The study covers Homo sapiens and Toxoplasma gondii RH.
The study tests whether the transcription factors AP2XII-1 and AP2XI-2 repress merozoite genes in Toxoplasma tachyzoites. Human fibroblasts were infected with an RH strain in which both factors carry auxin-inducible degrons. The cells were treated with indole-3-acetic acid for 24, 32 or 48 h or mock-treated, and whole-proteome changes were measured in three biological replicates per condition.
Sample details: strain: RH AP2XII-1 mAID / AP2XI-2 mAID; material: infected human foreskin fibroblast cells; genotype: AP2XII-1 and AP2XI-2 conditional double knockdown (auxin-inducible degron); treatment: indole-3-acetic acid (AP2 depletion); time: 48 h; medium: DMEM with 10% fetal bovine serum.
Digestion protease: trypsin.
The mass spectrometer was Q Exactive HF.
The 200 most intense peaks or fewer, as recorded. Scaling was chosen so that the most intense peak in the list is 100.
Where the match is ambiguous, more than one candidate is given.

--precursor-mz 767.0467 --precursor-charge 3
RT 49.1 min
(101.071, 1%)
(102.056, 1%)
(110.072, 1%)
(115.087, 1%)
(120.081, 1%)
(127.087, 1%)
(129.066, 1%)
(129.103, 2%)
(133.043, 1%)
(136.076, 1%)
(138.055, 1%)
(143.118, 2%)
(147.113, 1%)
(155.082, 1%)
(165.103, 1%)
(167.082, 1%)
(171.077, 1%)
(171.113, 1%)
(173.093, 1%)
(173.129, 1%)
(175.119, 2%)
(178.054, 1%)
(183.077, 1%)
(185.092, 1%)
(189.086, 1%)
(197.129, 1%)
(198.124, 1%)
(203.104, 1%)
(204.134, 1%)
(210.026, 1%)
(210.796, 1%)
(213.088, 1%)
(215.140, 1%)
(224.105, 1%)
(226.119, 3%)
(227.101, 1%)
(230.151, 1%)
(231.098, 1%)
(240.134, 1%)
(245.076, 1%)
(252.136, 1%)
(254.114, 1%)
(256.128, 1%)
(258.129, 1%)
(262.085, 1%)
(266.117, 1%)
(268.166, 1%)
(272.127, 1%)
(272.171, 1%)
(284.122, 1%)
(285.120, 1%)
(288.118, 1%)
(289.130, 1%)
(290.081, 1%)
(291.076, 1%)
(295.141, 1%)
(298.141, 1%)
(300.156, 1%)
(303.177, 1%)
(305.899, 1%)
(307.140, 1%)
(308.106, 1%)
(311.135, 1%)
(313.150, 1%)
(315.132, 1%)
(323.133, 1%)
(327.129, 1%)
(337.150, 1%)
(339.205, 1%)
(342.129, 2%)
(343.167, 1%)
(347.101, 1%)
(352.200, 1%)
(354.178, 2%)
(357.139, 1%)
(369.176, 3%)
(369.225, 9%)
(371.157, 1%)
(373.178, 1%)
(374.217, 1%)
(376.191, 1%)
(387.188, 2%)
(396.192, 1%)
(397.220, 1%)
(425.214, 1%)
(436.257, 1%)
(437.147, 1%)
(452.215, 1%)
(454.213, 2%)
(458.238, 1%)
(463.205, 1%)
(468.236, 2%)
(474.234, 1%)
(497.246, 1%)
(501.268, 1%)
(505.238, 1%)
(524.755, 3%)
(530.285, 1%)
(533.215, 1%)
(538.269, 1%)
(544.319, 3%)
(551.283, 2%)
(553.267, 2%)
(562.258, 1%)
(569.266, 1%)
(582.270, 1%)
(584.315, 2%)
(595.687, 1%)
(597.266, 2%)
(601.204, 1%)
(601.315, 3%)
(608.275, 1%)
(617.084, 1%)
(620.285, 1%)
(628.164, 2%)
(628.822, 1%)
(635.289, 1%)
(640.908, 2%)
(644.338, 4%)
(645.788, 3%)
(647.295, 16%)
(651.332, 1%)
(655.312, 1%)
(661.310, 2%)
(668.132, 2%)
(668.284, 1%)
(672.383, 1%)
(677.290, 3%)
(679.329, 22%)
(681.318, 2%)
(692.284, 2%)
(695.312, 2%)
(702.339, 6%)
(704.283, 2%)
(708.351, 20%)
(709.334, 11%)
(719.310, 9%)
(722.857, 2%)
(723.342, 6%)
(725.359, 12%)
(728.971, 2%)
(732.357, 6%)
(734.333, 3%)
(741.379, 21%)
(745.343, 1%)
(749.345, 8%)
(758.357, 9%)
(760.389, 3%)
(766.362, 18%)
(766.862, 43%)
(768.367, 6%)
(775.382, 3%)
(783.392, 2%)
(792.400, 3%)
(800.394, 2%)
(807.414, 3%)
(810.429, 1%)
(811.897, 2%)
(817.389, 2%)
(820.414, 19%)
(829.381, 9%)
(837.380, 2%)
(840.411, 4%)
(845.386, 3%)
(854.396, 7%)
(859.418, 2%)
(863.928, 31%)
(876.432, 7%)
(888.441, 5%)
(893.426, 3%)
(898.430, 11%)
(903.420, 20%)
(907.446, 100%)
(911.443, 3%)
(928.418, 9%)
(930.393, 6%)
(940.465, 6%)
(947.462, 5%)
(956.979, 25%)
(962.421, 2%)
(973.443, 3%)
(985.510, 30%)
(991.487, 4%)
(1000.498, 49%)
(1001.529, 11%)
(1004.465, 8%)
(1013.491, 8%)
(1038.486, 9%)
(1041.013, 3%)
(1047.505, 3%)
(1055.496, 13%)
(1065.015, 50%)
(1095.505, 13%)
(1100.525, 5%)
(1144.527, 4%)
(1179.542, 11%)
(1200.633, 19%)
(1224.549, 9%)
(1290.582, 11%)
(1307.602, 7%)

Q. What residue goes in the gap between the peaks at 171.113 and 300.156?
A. Observed difference: 129.043. Matching residue: glutamate (E). Residue mass: 129.043.

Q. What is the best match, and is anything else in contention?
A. AVESVSSGTPQRDPQSEGLAQR
Reliability: very strong

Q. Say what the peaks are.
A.
| m/z | ion |
|---|---|
| 101.071 | immonium Q |
| 102.056 | immonium E |
| 143.118 | a2 |
| 171.113 | b2 |
| 175.119 | y1 |
| 185.092 | int DP-CO |
| 198.124 | int PQ-CO |
| 213.088 | int DP |
| 226.119 | int PQ |
| 256.128 | int GTP |
| 295.141 | int PQS-H2O |
| 300.156 | b3 |
| 303.177 | y2 |
| 313.150 | int PQS |
| 369.176 | b4-H2O |
| 374.217 | y3 |
| 387.188 | b4 |
| 497.246 | int PQRD |
| 544.319 | y5 |
| 628.822 | y11^2 |
| 741.379 | y13^2 |
| 760.389 | y7 |
| 783.392 | y14-NH3^2 |
| 811.897 | y15-NH3^2 |
| 820.414 | y15^2 |
| 863.928 | y16^2 |
| 898.430 | y17-H2O^2 |
| 907.446 | y17^2 |
| 956.979 | y18^2 |
| 985.510 | y9 |
| 991.487 | y19-H2O^2 |
| 1000.498 | y19^2 |
| 1065.015 | y20^2 |
| 1100.525 | y10 |

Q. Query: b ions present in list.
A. b2, b3 and b4.

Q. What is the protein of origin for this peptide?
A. Zinc finger (C2H2 type) domain-containing protein (BN1205_046975, V4ZL59, Toxoplasma gondii), residues 247 to 268.

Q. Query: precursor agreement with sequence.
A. -0.8 ppm, based on a calculated m/z of 767.0473.